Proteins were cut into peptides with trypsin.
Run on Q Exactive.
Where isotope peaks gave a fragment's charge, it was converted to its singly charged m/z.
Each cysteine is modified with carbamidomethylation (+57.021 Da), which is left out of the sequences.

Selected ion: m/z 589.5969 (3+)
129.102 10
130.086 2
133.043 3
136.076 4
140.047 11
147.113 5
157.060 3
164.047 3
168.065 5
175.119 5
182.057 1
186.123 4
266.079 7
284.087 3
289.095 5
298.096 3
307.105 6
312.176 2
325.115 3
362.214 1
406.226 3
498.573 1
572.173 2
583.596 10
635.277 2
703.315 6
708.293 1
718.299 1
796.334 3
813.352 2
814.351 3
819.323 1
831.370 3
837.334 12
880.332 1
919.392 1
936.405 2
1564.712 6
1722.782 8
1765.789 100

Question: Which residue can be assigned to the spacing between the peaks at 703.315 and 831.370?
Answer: The step is 128.055; glutamine (Q) has residue mass 128.059 and matches it.

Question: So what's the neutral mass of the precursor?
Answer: (m/z − 1.00728) × 3 = 1765.769 Da.

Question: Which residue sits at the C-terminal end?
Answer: Lysine (K).

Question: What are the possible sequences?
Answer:
1. SDGRYEEVQCHTGTK (99%)

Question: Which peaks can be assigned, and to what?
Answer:
y1 147.113
y4 406.226
y6 703.315
y7 831.370
y13 1564.712
b6 708.293
b7 837.334
b8 936.405
y1-H2O 129.102
y1-NH3 130.086
y7-H2O 813.352
y7-NH3 814.351
b7-H2O 819.323
precursor-H2O+++ 583.596
imm(C(cam)) 133.043
imm(Y) 136.076

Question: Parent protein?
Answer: Thyroglobulin type-1 domain-containing protein (NEMVEDRAFT_v1g107566, A7S7C0), residues 165 to 179 (shared; other genes: 1).

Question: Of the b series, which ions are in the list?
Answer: b6, b7 and b8.

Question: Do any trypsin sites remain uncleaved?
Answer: It contains 1, located after R4.

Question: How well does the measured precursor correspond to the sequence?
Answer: The theoretical m/z is 589.5969, which gives an error of -0.1 ppm.